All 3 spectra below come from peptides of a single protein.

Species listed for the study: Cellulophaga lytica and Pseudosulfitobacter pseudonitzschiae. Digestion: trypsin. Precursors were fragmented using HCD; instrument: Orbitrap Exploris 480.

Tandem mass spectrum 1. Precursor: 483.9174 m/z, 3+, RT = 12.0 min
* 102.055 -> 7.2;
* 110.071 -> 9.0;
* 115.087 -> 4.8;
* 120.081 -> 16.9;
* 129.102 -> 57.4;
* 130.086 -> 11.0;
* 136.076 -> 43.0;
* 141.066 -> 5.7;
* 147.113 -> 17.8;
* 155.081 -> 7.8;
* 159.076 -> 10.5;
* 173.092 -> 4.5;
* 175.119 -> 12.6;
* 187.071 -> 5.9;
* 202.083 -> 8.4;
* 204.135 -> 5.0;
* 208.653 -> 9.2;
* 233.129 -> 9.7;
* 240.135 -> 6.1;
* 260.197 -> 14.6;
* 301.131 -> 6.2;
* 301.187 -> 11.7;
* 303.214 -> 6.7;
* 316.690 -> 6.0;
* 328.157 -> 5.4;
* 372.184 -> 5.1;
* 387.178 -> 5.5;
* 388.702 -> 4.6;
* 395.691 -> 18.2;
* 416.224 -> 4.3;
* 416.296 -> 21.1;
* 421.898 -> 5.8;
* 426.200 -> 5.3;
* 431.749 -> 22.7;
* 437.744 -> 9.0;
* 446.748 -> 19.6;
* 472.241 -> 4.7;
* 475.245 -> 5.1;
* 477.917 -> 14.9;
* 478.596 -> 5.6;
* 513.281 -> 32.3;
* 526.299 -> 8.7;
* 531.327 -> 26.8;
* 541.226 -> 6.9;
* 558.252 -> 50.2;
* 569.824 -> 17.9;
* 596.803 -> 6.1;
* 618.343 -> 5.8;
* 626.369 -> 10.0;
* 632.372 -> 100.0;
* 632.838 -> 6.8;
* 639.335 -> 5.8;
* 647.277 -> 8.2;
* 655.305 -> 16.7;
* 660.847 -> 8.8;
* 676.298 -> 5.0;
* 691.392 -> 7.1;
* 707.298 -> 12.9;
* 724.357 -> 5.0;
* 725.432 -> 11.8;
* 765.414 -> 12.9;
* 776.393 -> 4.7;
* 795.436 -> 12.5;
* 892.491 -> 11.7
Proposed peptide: GEKENPYTDLKR
Chance of being right: 99%
Marked peaks: 102.055 [imm(E)]; 136.076 [imm(Y)]; 159.076 [a2+]; 175.119 [y1+]; 187.071 [b2+]; 208.653 [y3++]; 303.214 [y2+]; 316.690 [y5++]; 328.157 [b6++]; 416.296 [y3+]; 421.898 [y10+++]; 426.200 [b4-H2O+]; 437.744 [y7-H2O++]; 446.748 [y7++]; 477.917 [precursor-H2O+++]; 531.327 [y4+]; 541.226 [b5-NH3+]; 558.252 [b5+]; 632.372 [y5+]; 655.305 [b6+]; 795.436 [y6+]; 892.491 [y7+]

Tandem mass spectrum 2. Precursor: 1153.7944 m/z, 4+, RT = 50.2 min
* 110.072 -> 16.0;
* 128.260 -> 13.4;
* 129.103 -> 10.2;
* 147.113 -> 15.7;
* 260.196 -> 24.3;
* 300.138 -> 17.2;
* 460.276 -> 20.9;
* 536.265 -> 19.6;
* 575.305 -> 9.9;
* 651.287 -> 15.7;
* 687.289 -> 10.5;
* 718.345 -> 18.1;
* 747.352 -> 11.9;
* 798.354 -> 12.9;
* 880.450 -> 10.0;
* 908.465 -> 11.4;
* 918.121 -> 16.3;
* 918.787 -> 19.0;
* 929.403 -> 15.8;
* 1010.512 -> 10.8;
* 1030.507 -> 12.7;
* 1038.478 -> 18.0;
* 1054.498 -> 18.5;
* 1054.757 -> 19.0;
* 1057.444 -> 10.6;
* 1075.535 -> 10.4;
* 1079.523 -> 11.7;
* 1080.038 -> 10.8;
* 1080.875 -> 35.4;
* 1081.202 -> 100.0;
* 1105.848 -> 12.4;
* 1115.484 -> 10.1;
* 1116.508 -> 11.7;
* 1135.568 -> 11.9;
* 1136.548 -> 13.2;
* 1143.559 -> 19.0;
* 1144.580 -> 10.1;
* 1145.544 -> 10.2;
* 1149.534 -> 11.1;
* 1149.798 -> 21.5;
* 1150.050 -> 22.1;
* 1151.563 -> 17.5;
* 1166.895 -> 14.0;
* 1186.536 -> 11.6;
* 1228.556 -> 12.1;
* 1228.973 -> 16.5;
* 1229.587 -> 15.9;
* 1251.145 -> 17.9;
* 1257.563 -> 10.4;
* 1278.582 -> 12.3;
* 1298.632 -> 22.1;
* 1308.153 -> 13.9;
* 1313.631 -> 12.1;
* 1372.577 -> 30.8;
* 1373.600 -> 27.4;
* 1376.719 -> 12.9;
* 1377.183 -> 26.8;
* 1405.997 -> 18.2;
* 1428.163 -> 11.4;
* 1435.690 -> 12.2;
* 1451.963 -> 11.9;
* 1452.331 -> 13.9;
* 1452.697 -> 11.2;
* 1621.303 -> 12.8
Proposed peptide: APMVHDFMWAADPDYIHDTLQVENGPLLHFLYQGDDAEIK
Chance of being right: 99%
Marked peaks: 110.072 [imm(H)]; 129.103 [y1-H2O+]; 147.113 [y1+]; 260.196 [y2+]; 300.138 [b3+]; 460.276 [y4+]; 536.265 [b5+]; 575.305 [y5+]; 651.287 [b6+]; 718.345 [y12++]; 747.352 [y7+]; 798.354 [b7+]; 908.465 [y16++]; 918.121 [y24+++]; 929.403 [b8+]; 1038.478 [y9+]; 1079.523 [y19++]; 1080.875 [y28+++]; 1081.202 [y28+++ isotope]; 1115.484 [b9+]; 1143.559 [y20++]; 1149.534 [precursor-NH3++++]; 1151.563 [y10+]; 1186.536 [b10+]; 1257.563 [b11+]; 1298.632 [y11+]; 1308.153 [y23++]; 1372.577 [b12+]; 1435.690 [y12+]

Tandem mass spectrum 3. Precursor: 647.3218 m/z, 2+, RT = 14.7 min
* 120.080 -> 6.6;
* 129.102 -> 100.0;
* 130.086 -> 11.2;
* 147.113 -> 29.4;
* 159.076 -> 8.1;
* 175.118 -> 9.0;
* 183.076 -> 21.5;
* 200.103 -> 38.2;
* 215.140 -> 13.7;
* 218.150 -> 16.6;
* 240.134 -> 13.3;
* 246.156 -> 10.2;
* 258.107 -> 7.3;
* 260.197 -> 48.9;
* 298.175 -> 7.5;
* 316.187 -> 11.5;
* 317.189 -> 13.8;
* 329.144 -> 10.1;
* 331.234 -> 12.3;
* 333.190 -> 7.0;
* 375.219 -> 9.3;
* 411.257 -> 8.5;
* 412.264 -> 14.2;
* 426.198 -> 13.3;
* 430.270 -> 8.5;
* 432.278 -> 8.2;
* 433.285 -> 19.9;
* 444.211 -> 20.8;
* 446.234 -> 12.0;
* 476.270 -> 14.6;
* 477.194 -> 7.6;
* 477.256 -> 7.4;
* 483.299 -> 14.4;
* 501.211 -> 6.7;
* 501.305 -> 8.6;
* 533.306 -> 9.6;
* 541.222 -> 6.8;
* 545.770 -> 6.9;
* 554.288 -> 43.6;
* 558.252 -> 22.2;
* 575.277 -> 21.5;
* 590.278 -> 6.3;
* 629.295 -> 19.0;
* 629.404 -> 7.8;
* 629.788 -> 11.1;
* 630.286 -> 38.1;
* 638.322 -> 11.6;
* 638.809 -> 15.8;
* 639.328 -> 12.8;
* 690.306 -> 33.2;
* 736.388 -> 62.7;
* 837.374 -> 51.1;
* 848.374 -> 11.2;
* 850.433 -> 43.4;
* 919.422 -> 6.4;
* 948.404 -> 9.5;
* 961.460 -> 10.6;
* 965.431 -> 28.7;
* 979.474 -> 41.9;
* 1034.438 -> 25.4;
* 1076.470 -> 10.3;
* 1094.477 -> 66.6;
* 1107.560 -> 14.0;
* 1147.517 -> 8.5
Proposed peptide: GEKENPYTDLK
Chance of being right: 99%
Marked peaks: 129.102 [y1-H2O+]; 130.086 [y1-NH3+]; 147.113 [y1+]; 159.076 [a2+]; 260.197 [y2+]; 375.219 [y3+]; 426.198 [b4-H2O+]; 444.211 [b4+]; 476.270 [y4+]; 541.222 [b5-NH3+]; 545.770 [y9-NH3++]; 554.288 [y9++]; 558.252 [b5+]; 590.278 [internal-PYTDL]; 638.322 [precursor-H2O++]; 638.809 [precursor-NH3++]; 639.328 [y5+]; 736.388 [y6+]; 850.433 [y7+]; 919.422 [b8+]; 961.460 [y8-H2O+]; 979.474 [y8+]; 1034.438 [b9+]; 1107.560 [y9+]; 1147.517 [b10+]
Probably co-isolated: AQEQFDEAEAR, 2+, precursor 647.29. Ions: 175.118 [y1+]; 200.103 [b2+]; 246.156 [y2+]; 329.144 [b3+]; 446.234 [y4+]; 575.277 [y5+]; 690.306 [y6+]; 837.374 [y7+]; 965.431 [y8+]; 1094.477 [y9+]

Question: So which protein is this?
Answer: Peptidase M1 membrane alanine aminopeptidase (Celly_1304, F0RH91, Cellulophaga lytica).

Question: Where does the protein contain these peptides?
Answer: APMVHDFMWAADPDYIHDTLQVENGPLLHFLYQGDDAEIK (259-298), GEKENPYTDLK (560-570), GEKENPYTDLKR (560-571).

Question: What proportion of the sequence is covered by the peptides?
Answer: They cover 8% of the protein, 52 of its 619 residues.